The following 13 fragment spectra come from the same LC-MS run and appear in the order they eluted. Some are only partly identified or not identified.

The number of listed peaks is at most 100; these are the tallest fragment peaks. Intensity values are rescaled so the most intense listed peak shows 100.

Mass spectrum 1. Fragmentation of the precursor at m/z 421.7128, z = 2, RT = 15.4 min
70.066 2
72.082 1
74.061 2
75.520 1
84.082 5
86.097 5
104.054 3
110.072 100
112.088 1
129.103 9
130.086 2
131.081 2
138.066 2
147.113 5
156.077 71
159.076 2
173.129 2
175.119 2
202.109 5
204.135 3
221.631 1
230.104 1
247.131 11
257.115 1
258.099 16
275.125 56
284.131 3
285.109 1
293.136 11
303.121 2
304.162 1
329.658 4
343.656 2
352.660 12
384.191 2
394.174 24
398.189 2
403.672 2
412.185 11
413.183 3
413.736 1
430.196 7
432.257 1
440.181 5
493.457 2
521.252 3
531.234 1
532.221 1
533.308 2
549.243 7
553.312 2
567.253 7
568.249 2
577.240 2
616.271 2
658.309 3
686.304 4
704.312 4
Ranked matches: no reliable match

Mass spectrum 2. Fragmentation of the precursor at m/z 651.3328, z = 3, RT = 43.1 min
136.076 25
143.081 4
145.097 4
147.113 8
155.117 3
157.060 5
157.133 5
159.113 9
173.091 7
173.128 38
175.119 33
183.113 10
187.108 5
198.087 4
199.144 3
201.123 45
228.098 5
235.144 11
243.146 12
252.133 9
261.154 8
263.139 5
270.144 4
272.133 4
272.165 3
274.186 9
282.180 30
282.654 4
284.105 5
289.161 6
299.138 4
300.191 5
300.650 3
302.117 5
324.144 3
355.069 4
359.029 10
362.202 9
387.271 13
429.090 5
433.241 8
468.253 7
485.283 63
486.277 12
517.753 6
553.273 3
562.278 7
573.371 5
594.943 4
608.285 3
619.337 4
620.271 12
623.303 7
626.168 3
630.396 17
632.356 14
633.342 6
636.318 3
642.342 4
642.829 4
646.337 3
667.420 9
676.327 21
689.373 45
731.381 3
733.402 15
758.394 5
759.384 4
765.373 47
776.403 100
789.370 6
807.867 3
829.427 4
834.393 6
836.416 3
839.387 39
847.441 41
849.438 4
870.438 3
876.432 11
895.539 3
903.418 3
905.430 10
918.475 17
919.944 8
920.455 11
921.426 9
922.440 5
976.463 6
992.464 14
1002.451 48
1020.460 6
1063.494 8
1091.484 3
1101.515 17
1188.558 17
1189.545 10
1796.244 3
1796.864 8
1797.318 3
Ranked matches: no peptide assigned
Part of the spectrum fits: ISVYYNEATGGK (2+), giving y1+ 147.113, b2+ 201.123, y3+ 261.154, b3+ 300.191, y4+ 362.202, y5+ 433.241, y7+ 676.327, y8+ 839.387, y9+ 1002.451, y10+ 1101.515, y11+ 1188.558

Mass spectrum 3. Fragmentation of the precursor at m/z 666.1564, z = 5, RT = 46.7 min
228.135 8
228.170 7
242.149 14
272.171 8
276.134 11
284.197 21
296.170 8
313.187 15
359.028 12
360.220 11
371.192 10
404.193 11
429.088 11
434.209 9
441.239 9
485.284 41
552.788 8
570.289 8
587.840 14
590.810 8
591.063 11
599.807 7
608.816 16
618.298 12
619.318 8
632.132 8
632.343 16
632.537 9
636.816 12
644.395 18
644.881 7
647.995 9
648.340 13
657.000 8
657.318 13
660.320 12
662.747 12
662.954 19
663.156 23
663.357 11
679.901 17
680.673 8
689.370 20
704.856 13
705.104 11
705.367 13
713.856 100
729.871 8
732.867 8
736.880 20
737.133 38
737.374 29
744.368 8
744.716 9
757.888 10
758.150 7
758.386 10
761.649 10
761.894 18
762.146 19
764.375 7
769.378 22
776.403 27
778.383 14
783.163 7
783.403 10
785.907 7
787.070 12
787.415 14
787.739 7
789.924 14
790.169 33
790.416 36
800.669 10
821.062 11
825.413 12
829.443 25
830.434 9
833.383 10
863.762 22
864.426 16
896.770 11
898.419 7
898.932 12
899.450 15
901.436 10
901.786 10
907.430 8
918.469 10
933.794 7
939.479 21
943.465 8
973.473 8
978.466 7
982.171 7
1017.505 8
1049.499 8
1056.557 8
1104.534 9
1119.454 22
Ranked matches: unidentified

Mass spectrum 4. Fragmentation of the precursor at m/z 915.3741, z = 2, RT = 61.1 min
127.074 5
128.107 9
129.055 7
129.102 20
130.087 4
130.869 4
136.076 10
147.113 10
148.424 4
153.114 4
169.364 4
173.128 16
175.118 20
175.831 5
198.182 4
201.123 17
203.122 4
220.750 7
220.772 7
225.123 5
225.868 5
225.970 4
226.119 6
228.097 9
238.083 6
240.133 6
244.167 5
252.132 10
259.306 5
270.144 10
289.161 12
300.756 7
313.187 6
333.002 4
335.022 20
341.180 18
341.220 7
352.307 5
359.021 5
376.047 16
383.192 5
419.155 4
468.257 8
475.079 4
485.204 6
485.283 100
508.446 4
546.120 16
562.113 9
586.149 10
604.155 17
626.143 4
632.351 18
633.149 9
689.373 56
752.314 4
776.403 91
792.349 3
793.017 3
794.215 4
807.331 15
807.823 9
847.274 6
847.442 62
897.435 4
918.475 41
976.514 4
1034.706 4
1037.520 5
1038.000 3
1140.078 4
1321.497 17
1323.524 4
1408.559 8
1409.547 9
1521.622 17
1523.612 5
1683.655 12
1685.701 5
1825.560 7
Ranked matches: none found

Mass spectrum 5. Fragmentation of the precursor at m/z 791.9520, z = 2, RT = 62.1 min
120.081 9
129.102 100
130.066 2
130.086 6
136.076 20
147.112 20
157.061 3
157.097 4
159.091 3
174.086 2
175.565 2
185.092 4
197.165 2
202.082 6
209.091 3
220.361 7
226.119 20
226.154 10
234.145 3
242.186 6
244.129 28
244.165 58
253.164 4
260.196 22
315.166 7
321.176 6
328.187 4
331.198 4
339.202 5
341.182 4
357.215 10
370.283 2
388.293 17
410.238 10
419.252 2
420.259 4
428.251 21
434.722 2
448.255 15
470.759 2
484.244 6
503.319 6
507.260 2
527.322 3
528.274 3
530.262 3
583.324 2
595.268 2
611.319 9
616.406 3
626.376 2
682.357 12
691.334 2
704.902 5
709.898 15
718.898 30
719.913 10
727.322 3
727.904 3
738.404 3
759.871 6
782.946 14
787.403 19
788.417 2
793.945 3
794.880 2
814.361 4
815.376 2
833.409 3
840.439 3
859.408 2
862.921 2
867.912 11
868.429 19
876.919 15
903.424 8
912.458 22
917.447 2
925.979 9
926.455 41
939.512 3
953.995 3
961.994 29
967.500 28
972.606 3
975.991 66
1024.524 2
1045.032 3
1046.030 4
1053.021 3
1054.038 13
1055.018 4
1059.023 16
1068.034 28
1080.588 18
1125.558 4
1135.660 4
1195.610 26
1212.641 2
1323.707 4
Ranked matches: no peptide assigned

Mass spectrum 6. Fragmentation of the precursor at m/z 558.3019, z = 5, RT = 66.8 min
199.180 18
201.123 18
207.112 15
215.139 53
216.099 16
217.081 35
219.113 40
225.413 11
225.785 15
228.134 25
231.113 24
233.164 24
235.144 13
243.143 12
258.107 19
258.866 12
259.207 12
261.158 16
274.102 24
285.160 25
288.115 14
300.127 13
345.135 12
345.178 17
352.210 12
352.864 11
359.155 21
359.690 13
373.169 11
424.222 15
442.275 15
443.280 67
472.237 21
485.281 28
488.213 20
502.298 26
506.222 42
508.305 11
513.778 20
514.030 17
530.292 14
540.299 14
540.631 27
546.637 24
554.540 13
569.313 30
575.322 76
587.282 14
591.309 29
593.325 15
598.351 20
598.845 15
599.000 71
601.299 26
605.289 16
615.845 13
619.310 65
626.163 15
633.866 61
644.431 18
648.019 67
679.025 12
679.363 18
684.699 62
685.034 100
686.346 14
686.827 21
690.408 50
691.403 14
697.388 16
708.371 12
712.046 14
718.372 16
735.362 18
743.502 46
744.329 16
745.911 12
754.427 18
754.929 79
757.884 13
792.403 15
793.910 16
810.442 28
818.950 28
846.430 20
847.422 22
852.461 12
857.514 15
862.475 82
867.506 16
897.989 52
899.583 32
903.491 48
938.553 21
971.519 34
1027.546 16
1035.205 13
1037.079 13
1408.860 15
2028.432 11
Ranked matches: no confident match

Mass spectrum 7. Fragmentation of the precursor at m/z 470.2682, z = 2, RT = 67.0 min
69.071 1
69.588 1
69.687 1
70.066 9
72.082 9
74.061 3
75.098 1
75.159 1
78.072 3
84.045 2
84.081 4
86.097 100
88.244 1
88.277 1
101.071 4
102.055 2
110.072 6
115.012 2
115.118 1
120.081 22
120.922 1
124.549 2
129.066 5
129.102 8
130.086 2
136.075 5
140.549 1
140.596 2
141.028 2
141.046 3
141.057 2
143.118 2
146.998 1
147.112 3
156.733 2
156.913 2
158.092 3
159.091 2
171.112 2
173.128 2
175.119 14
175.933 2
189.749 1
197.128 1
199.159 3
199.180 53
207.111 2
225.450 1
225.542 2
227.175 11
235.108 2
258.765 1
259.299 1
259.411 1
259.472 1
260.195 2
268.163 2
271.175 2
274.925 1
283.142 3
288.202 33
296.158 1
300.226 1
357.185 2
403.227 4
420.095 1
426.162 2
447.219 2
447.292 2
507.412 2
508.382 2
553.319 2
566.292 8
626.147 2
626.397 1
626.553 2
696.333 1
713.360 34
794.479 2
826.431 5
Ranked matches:
1. LIFYDLR: fairly high
Mods: none
Elemental formula: C46H70N10O11
Mass error: -0.8 ppm
Annotation:
86.097	Imm-L/I
120.081	Imm-F
136.075	Imm-Y
158.092	y1-NH3+
175.119	y1+
199.180	a2+
227.175	b2+
271.175	y2-NH3+
288.202	y2+
357.185	y5++
403.227	y3+
426.162	internal FYD
566.292	y4+
696.333	y5-NH3+
713.360	y5+

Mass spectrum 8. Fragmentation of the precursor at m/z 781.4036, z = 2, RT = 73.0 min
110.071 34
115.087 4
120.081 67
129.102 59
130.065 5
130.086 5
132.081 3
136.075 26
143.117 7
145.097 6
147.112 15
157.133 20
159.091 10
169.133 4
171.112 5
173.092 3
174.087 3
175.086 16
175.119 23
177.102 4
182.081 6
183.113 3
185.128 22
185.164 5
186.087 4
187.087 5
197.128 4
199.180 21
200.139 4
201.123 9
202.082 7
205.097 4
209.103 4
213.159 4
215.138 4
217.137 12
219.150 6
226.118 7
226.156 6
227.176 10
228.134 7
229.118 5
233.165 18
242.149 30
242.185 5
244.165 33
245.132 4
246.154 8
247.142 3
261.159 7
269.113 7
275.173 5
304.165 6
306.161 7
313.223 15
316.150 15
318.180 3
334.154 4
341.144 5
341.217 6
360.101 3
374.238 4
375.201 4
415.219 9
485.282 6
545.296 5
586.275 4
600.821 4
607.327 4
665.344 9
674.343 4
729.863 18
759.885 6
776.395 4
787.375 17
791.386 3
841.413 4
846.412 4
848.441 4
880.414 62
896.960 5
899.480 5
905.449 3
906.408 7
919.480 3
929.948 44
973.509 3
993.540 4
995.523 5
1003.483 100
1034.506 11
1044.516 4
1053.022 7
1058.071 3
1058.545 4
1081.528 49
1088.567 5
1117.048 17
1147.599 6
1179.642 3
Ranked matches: unidentified

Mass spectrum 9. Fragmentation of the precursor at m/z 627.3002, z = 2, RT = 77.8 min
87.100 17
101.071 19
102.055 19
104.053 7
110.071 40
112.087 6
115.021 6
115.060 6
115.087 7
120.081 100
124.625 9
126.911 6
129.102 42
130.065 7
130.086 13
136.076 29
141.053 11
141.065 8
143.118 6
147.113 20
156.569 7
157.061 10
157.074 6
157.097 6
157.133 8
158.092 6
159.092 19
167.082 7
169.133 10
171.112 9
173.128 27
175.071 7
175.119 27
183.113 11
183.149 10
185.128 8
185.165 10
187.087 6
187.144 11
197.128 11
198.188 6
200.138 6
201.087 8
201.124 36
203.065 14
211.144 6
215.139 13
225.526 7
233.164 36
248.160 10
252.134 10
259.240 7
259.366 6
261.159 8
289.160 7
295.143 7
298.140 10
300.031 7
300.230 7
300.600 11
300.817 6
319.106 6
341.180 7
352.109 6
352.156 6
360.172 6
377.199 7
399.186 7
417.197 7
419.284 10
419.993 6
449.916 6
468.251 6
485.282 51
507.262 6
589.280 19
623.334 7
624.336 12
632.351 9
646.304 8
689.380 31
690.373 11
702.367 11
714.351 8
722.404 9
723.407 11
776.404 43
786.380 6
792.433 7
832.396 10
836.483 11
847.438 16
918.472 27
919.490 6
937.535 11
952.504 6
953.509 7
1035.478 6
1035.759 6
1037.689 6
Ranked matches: no reliable match

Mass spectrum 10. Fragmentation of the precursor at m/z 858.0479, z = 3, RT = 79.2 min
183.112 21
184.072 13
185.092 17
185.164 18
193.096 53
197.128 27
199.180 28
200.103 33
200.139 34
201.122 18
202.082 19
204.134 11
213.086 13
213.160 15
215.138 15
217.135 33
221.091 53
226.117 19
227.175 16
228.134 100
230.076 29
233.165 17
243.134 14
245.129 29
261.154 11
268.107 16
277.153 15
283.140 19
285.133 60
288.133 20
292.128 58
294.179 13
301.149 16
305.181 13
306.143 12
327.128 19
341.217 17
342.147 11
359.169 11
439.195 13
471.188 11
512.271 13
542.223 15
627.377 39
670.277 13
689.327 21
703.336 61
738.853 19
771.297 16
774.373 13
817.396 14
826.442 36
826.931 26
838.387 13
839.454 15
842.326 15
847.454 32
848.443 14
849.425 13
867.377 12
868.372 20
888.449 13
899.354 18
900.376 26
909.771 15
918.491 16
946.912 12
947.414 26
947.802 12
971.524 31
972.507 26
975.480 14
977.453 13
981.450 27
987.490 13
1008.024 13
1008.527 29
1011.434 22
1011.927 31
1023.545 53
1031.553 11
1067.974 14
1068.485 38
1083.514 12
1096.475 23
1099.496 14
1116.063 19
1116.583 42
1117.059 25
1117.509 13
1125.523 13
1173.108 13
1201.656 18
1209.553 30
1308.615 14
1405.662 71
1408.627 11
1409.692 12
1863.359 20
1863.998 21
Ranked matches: no confident match

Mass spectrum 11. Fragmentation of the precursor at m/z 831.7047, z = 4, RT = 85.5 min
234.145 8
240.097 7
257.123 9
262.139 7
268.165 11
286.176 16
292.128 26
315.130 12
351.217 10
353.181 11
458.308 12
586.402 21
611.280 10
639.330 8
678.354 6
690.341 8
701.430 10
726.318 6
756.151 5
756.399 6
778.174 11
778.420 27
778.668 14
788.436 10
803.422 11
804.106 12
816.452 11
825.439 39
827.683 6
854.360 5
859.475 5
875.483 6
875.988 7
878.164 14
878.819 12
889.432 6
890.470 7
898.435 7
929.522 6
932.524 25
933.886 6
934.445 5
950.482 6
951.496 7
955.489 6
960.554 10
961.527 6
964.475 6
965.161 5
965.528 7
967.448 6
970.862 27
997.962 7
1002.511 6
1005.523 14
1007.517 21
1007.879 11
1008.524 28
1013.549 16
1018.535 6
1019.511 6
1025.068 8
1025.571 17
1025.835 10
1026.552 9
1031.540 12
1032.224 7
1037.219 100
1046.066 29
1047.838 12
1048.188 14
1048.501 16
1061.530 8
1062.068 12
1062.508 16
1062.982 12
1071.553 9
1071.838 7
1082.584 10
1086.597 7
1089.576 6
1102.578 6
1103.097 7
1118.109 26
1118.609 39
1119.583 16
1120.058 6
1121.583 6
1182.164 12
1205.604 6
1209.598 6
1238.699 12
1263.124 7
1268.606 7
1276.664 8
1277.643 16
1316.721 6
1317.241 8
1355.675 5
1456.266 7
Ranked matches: no reliable match

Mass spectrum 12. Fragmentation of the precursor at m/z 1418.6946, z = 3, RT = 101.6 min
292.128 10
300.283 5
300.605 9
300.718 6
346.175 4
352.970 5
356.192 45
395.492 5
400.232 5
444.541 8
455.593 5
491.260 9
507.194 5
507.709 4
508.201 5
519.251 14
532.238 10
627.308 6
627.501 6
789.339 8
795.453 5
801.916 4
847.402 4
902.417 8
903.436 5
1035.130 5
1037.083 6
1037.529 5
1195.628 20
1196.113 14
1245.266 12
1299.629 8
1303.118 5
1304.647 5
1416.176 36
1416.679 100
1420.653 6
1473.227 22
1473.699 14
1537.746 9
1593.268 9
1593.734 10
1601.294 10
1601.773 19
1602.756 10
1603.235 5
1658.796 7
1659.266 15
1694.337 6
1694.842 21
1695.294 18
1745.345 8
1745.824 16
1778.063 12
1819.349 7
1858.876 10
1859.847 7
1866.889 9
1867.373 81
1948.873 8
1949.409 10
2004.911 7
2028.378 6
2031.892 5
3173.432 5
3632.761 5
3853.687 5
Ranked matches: no confident match

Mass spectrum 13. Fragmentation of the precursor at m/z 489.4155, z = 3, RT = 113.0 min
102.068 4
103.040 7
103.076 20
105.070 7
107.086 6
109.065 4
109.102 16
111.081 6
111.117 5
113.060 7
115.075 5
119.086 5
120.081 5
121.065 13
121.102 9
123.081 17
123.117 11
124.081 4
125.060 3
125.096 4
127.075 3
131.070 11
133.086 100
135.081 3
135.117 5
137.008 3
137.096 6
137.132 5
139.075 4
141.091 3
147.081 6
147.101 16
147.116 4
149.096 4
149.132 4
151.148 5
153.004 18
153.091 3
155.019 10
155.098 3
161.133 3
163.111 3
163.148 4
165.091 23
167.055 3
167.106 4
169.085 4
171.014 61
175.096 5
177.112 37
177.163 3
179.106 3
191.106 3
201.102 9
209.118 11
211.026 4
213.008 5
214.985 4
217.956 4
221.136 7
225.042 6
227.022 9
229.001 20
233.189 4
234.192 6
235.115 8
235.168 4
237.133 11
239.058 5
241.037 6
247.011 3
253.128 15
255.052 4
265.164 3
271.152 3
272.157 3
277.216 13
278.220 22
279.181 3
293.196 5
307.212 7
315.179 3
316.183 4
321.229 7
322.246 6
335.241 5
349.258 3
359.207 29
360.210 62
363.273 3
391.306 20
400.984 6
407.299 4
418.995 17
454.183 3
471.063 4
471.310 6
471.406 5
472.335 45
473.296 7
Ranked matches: not identified

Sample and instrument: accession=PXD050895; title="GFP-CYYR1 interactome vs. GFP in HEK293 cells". Sampled organism(s): Homo sapiens. Cleavage enzyme: trypsin. The mass spectrometer used was Q Exactive HF-X, with HCD as the fragmentation method.